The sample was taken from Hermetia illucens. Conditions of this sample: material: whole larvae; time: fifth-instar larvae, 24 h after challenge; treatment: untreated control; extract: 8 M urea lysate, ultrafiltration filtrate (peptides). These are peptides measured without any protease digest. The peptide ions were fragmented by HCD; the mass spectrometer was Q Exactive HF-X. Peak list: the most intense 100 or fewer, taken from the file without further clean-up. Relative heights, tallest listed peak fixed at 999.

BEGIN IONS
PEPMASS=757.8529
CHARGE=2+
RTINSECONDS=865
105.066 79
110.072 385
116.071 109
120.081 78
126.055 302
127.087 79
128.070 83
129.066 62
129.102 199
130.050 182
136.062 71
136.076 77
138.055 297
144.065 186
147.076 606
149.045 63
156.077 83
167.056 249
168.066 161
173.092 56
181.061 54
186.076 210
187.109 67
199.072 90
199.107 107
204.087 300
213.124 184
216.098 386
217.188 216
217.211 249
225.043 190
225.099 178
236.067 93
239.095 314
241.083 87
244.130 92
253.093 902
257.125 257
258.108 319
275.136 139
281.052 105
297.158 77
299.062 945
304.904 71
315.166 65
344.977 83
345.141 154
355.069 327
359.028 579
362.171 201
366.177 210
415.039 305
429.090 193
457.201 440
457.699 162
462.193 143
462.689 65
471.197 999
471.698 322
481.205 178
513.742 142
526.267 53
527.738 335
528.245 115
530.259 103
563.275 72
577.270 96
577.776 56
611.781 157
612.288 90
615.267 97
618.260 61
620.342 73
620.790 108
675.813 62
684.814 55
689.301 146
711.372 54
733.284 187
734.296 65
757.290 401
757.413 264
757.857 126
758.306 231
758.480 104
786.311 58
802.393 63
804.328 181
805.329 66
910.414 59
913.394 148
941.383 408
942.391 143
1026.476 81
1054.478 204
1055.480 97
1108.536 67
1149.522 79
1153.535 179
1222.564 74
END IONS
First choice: DHIDHDAHIVSQQ - almost certain
Modified residues: none | Backbone bonds with an ion: 11 of 12 | Source protein: Pupal cuticle protein (HERILL_LOCUS5464, A0A7R8UKR0) | Location: 17-29 | Organism: Hermetia illucens
Annotation:
147.076  y1
275.136  y2
362.171  y3
711.372  y6
1149.522  y10
253.093  b2
366.177  b3
481.205  b4
618.260  b5
733.284  b6
804.328  b7
941.383  b8
471.197  b8++
1054.478  b9
527.738  b9++
1153.535  b10
577.270  b10++
620.790  b11++
684.814  b12++
129.066  y1-H2O
130.050  y1-NH3
257.125  y2-H2O
258.108  y2-NH3
345.141  y3-NH3
786.311  b7-H2O
462.193  b8-H2O++
1222.564  b11-H2O
611.781  b11-H2O++
675.813  b12-H2O++
225.099  a2
913.394  a8
1026.476  a9
757.857  p++
187.109  int(VS)
216.098  int(SQ)
297.158  int(VSQ-H2O)
315.166  int(VSQ)
110.072  immonium H
471.698  b8++ isotope
528.245  b9++ isotope
577.776  b10++ isotope
612.288  b11-H2O++ isotope
805.329  b7 isotope
942.391  b8 isotope
1055.480  b9 isotope